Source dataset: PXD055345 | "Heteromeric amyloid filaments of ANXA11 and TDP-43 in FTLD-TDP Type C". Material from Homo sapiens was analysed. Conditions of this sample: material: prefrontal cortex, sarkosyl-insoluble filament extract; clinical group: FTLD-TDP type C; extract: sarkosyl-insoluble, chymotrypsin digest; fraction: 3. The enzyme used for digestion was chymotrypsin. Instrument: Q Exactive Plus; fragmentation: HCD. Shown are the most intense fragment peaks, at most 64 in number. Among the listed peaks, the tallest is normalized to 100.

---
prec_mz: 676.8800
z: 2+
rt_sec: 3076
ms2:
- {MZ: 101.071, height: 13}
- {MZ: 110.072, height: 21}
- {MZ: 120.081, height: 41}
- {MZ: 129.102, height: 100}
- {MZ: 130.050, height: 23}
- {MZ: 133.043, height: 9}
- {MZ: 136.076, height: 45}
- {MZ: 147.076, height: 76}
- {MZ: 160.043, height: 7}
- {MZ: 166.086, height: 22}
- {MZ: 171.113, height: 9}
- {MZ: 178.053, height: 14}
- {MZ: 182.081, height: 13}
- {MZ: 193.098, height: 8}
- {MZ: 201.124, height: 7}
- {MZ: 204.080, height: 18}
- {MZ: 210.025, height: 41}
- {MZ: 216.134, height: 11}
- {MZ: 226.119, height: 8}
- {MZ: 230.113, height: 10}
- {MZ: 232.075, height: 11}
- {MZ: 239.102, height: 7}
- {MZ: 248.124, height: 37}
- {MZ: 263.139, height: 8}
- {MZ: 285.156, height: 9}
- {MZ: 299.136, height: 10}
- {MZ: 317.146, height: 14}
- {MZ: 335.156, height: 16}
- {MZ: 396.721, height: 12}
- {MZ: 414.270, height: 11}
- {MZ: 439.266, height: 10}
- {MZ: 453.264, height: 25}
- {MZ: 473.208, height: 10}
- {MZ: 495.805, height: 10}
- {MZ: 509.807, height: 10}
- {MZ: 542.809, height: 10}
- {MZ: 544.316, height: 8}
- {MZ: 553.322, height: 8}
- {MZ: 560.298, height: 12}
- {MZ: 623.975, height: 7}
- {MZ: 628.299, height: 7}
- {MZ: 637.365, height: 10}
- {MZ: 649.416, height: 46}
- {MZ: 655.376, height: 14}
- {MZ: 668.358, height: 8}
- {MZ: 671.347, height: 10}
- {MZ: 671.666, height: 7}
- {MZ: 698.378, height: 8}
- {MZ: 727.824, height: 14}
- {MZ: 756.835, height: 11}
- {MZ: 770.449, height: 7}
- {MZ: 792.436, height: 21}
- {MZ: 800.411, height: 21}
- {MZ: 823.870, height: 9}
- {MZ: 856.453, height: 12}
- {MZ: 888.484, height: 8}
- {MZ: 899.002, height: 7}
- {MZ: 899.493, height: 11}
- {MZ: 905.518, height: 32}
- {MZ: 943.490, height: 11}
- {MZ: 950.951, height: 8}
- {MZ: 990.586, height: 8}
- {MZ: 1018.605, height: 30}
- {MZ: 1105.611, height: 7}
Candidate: LGNEKIHLISTQ [very high, 99%]
Modified residues: none
Chemical formula: C59H101N17O19
Precursor error: -0.4 ppm
Explained intensity: 38%
Bond coverage: 8 of 11
Protein's organism: Homo sapiens
Measured neutral mass: 1351.745 Da
Peptide ends: one end was not made by the enzyme
Order not fixed by the main ion series: L1-G2, E4-I6
Fragment annotation:
mz,ion
147.076,y1
248.124,y2
905.518,b8
1018.605,b9
453.264,b8^2
130.050,y1-NH3
110.072,imm H
792.436,b7
335.156,y3
655.376,b6
317.146,y3-H2O
101.071,imm Q
396.721,b7^2
230.113,y2-H2O
637.365,b6-H2O
509.807,b9^2
171.113,b2
285.156,b3
698.378,y6
544.316,b10-H2O^2
553.322,b10^2